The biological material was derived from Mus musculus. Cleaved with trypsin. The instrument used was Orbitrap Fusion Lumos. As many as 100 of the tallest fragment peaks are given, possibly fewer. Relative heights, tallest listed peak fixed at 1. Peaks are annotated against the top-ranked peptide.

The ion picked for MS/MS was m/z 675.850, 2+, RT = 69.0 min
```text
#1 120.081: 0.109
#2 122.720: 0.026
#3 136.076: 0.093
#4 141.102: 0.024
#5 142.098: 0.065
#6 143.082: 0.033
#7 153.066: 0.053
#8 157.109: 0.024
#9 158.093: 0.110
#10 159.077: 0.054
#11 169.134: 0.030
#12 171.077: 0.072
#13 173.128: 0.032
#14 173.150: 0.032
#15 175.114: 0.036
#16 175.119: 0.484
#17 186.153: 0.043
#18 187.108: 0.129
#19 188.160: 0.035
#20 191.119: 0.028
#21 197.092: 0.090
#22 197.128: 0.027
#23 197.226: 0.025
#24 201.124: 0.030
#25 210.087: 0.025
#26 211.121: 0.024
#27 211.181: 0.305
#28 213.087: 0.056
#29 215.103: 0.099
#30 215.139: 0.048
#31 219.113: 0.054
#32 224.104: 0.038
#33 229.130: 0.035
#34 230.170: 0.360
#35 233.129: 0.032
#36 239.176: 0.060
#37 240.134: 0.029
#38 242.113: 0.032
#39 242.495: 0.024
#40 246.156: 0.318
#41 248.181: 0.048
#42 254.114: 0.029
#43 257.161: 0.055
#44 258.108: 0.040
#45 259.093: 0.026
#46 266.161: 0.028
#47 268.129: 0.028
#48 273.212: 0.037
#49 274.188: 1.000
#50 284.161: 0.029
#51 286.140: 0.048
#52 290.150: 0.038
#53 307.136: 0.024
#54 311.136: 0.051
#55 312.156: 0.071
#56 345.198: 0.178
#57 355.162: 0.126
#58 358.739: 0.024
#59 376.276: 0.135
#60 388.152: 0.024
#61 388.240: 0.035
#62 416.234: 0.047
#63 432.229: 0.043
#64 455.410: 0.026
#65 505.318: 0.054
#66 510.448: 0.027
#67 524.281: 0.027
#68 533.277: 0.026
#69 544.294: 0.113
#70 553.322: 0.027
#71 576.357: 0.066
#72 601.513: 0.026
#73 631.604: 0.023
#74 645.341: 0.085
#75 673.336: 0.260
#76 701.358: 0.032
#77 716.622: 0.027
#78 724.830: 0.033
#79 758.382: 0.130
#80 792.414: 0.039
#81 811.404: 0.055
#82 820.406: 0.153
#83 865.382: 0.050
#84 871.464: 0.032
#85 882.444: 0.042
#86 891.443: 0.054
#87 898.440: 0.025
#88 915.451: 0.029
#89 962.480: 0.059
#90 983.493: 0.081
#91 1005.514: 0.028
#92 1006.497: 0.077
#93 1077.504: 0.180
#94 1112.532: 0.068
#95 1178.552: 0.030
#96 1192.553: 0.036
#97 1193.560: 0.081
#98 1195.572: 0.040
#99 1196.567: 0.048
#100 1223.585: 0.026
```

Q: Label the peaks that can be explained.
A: 175.119 y(1) | 274.188 y(2) | 1006.497 y(9) | 345.198 b(1) | 416.234 b(2) | 544.294 b(3) | 673.336 b(4) | 820.406 b(5) | 891.443 b(6) | 962.480 b(7) | 1077.504 b(8) | 157.109 y(1)-18 | 158.093 y(1)-17 | 257.161 y(2)-17 | 388.240 a(2) | 645.341 a(4) | 792.414 a(5) | 258.108 int AAD | 286.140 int ADV | 290.150 int FAA | 120.081 imm(F) | 230.170 tag ion

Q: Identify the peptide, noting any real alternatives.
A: (tmt)-DAQEFAADVR
ID confidence: confident, 99%

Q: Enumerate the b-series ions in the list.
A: b1, b2, b3, b4, b5, b6, b7 and b8.

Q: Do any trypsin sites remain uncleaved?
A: No, none.

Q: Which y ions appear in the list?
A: y1, y2 and y9.